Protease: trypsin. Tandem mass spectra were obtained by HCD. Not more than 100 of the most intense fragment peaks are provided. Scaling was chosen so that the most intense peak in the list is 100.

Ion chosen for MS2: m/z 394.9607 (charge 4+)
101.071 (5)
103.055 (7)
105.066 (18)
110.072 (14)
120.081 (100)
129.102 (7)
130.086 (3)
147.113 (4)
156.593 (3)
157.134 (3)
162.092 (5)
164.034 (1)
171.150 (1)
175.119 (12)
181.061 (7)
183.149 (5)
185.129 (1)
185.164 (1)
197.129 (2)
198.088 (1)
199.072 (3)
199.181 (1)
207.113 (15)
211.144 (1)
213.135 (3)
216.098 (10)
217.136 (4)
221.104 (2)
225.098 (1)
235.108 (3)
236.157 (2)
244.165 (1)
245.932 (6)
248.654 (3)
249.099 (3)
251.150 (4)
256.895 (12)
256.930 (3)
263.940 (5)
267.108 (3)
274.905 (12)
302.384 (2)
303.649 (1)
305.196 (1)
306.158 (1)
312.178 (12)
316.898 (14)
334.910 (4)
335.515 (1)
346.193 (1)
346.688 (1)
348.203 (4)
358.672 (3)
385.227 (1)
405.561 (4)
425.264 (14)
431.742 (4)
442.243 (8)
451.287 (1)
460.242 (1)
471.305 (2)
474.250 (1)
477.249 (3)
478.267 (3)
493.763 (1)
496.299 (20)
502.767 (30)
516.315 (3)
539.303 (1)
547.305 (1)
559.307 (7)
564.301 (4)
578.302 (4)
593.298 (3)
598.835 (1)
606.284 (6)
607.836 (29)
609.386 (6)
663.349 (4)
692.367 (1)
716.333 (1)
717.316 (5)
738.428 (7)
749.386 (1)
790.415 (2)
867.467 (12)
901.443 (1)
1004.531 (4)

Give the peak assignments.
[(101.071, "imm Q"), (110.072, "imm H"), (120.081, "imm F"), (156.593, "y_2(2+)"), (157.134, "internal IA-28"), (175.119, "y_1"), (183.149, "internal PL-28"), (185.129, "internal IA"), (198.088, "internal SQ-18"), (207.113, "a_2"), (211.144, "internal PL"), (213.135, "y_3(2+)"), (216.098, "internal SQ"), (235.108, "b_2"), (248.654, "y_4(2+)"), (249.099, "internal HE-18"), (251.150, "internal LH"), (267.108, "internal HE"), (305.196, "y_5(2+)"), (312.178, "y_2"), (335.515, "y_8(3+)"), (348.203, "internal PLH"), (405.561, "y_10(3+)"), (425.264, "y_3"), (477.249, "internal PLHE"), (493.763, "y_8-18(2+)"), (496.299, "y_4"), (502.767, "y_8(2+)"), (559.307, "y_9(2+)"), (598.835, "y_10-18(2+)"), (606.284, "internal PLHEE"), (607.836, "y_10(2+)"), (609.386, "y_5"), (663.349, "y_11-17(2+)"), (738.428, "y_6"), (867.467, "y_7"), (1004.531, "y_8")]

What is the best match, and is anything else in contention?
1) FSQPLHEEIALHR | 0.99

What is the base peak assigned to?
The ion imm F gives the peak at m/z 120.081; it corresponds to the immonium ion of phenylalanine.

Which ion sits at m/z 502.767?
The signal at m/z 502.767 corresponds to y_8(2+), namely the last 8 residues (HEEIALHR), charge 2+.

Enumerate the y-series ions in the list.
y1, y2, y3, y4, y5, y6, y7, y8, y9 and y10.

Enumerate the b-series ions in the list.
b2.